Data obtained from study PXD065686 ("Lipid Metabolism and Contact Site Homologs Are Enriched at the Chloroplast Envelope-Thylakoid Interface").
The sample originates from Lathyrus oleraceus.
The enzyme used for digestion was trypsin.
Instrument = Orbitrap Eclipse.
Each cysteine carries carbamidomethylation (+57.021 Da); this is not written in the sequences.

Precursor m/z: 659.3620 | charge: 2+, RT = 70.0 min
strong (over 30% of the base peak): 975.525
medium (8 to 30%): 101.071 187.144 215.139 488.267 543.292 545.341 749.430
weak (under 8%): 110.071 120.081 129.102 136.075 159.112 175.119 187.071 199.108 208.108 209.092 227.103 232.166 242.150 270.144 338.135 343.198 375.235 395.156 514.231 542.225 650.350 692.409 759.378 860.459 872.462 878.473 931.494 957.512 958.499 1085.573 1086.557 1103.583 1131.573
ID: TLQPEGFGLTVR, 0.99
Modified residues: none
Molecular formula: C59H96N16O18
Error: +0.5 ppm
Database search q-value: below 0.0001
Organism: Pisum sativum
Precursor neutral mass: 1316.709 Da
Order taken from the database: T1-L2, G8-L9, T10-V11
Peak assignments:
| m/z | ion |
|---|---|
| 101.071 | imm Q |
| 120.081 | imm F |
| 175.119 | y1 |
| 187.071 | EG internal |
| 187.144 | a2 |
| 199.108 | PE-CO internal |
| 209.092 | PE-H2O internal |
| 215.139 | b2 |
| 227.103 | PE internal |
| 242.150 | LQ internal |
| 343.198 | b3 |
| 375.235 | y3 |
| 488.267 | y9++ |
| 543.292 | y10-H2O++ |
| 545.341 | y5 |
| 692.409 | y6 |
| 749.430 | y7 |
| 860.459 | y8-H2O |
| 878.473 | y8 |
| 957.512 | y9-H2O |
| 958.499 | y9-NH3 |
| 975.525 | y9 |
| 1085.573 | y10-H2O |
| 1086.557 | y10-NH3 |
| 1103.583 | y10 |